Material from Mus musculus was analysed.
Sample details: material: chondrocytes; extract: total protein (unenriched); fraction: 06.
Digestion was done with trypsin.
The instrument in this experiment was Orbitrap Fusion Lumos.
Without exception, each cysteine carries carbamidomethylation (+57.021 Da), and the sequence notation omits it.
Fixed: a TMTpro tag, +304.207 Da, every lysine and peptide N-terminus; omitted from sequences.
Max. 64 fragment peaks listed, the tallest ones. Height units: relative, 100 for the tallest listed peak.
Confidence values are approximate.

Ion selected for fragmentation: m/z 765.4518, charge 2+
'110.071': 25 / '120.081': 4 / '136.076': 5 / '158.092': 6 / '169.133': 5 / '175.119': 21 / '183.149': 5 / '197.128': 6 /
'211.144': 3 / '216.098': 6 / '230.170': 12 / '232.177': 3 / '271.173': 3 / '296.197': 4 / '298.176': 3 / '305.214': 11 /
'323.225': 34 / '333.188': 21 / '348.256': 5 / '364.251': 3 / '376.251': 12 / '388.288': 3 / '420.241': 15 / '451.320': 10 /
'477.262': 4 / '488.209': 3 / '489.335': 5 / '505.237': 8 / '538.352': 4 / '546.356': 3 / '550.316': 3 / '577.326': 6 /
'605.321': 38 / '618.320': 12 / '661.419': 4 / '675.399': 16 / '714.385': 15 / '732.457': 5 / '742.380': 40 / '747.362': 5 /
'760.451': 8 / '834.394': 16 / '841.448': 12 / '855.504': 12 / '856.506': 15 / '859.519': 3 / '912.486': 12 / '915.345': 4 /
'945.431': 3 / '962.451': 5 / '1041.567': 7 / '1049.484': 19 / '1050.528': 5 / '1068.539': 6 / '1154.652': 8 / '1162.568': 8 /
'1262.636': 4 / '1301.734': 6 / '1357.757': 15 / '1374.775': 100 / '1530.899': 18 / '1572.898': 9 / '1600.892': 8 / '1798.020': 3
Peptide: ALGEPLSAAQLR, 90%
Mods: only the fixed ones
Intensity explained: 16%
Bonds covered: 5 of 11
Species: Mus musculus
Neutral mass: 1528.889 Da
Matched peaks:
ion	m/z
y(1)-NH3	158.092
y(1)	175.119
y(2)-NH3	271.173
cleaved tag	305.214
a(1)	348.256
b(1)	376.251
b(2)	489.335
b(3)	546.356
b(4)	675.399
y(8)	855.504
y(10)	1041.567
y(11)	1154.652